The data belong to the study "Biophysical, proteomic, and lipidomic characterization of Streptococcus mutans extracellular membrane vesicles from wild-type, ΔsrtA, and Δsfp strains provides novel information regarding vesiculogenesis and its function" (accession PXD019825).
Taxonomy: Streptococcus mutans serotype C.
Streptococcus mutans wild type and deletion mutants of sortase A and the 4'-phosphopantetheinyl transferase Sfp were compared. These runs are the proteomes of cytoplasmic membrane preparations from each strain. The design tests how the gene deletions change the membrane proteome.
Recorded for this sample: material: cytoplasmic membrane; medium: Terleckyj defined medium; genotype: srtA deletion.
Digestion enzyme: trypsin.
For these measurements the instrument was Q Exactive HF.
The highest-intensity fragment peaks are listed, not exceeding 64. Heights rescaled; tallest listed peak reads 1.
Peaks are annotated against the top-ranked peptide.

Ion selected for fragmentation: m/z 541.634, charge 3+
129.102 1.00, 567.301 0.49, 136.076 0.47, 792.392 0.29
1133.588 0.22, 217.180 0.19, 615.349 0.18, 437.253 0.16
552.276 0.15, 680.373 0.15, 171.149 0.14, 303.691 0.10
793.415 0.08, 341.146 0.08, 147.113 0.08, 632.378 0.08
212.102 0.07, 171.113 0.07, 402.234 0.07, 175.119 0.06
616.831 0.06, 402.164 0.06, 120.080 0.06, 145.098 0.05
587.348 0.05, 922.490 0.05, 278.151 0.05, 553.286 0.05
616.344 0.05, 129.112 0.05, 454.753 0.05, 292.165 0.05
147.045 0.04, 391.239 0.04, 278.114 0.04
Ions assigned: {"129.112": "immonium R", "136.076": "immonium Y", "175.119": "y1", "292.165": "b2", "341.146": "internal PNE", "391.239": "b3", "437.253": "y3", "552.276": "y4", "567.301": "y9^2", "587.348": "b5", "616.831": "y10^2", "680.373": "y5", "922.490": "y7", "1133.588": "y9"}
Plausible peptides:
  YKVVPNEIKDYVR | 0.99
Modified residues: none; Chemical formula: C75H119N19O21; Calculated mass: 1621.8828 Da; Backbone bonds with an ion: 9 of 12; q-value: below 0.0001; Protein match: Oxaloacetate decarboxylase subunit alpha (IGS65_003125, A0AAX1K426); Organism: Streptococcus mutans; Measured neutral mass: 1621.880 Da